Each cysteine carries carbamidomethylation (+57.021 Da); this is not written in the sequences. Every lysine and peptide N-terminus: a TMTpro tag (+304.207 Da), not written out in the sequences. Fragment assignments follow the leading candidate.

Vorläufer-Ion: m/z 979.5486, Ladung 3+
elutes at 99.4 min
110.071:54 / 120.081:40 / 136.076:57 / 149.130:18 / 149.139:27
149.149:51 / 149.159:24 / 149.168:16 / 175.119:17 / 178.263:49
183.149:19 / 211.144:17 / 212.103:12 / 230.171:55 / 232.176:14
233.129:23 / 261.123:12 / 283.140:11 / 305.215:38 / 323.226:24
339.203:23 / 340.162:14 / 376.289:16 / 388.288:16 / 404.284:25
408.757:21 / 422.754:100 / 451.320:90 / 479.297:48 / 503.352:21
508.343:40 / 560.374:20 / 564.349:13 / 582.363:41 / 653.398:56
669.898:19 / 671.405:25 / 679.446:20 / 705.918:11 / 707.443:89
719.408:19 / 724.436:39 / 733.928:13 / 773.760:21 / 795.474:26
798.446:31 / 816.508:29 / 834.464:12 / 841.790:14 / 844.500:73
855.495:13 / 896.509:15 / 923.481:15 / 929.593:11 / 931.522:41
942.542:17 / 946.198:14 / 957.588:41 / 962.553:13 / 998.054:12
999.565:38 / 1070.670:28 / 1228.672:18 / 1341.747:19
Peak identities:
451.320 → y1 +K
582.363 → y2 +M
653.398 → y3 +A
724.436 → y4 +A
795.474 → y5 +A
942.542 → y6 +F
999.565 → y7 +G
1228.672 → y9 +TQ
1341.747 → y10 +I
404.284 → b1 +V
503.352 → b2 +V
560.374 → b3 +G
707.443 → b4 +F
844.500 → b5 +H
422.754 → b5++
957.588 → b6 +L
479.297 → b6++
1070.670 → b7 +L
564.349 → b8++ +G
669.898 → b10++ +PN
733.928 → b12++ +AG
798.446 → b13++ +E
998.054 → b17++
896.509 → b15-H2O++
376.289 → a1
679.446 → a4
816.508 → a5
929.593 → a6
212.103 → int PN
283.140 → int PNA
340.162 → int GPNA
110.071 → imm(H)
120.081 → imm(F)
305.215 → cleaved tag
Best candidate: VVGFHLLGPNAGEITQGFAAAMK
Estimated probability: 99%
Modifications: only the fixed ones; Molecular formula: C122[13C]14H216N30[15N]4O35S; Monoisotopic mass: 2935.6239 Da; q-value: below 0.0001; Source protein: Thioredoxin reductase 3 (Txnrd3, Q99MD6); Protein's organism: Mus musculus; Neutral mass: 2935.624 Da; Order not shown by the fragments: P9-N10, A11-G12, T15-Q16

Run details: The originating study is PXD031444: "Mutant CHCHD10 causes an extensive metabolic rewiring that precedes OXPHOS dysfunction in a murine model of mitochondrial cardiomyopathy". The sample analysed here came from Mus musculus. The sample: material: heart. The protease here was trypsin. The fragmentation method was HCD, and the measurements were made on Orbitrap Fusion Lumos.